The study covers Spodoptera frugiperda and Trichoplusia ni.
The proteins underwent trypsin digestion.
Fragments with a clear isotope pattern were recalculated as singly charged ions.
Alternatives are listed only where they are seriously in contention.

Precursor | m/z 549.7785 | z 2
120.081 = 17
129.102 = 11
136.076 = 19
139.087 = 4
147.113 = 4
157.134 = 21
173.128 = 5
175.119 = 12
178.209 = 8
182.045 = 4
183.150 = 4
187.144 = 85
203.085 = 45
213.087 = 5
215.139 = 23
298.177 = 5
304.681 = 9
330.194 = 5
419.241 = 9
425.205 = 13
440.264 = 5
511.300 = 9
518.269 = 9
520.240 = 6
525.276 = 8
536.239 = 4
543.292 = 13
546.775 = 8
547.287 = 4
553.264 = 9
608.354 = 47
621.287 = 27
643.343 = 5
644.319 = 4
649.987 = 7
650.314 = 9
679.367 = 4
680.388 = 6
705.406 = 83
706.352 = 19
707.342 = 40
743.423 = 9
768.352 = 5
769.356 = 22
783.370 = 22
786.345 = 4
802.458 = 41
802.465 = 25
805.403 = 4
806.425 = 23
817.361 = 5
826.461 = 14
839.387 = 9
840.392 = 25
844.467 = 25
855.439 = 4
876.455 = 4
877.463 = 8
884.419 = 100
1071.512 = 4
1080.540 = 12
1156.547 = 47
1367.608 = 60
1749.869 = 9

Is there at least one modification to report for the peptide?
No modification to report.

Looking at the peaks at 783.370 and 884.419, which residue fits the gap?
Gap 101.049: threonine (T), residue mass 101.048.

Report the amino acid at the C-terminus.
K, lysine.

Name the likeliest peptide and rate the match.
1. TLTVMQYDK [highly likely]

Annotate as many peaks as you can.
{"884.419": "y7", "187.144": "a2", "215.139": "b2", "783.370": "y6", "136.076": "imm. Y", "425.205": "y3", "129.102": "y1-H2O", "553.264": "y4", "298.177": "b3-H2O", "536.239": "y4-NH3", "147.113": "y1"}

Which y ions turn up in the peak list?
y1, y3, y4, y6 and y7.

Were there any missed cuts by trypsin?
None present.

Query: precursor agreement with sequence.
A theoretical m/z of 549.7786 puts the error at -0.2 ppm.